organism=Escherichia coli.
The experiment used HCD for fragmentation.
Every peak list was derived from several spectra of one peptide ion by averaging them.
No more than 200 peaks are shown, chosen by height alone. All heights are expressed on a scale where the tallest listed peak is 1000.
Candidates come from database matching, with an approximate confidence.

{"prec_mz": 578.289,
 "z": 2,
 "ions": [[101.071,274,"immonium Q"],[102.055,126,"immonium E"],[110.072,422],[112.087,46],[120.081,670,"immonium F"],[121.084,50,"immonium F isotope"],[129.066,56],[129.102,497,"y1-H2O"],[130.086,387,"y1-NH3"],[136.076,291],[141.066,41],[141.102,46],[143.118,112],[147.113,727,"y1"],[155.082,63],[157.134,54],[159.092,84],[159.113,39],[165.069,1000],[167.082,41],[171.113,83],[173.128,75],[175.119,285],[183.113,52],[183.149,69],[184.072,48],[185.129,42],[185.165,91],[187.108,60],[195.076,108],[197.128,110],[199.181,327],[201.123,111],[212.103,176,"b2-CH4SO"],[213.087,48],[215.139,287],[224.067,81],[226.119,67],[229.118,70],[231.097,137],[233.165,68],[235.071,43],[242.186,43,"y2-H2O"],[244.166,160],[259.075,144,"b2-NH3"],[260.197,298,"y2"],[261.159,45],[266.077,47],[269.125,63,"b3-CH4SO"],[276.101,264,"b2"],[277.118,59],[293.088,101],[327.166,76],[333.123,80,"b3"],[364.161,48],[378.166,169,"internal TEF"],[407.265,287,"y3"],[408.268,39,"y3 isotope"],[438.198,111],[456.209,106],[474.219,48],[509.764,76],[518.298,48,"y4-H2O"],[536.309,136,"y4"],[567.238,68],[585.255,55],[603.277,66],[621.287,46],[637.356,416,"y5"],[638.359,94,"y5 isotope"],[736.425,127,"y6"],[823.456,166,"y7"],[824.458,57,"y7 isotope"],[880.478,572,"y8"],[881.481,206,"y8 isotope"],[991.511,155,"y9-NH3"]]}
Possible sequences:
* M(ox)QGSVTEFLK | firm, 99%
Mods: oxidation on M1
Monoisotopic mass: 1154.5642 Da
Taxon: Escherichia coli
Order not shown by the fragments: M1-Q2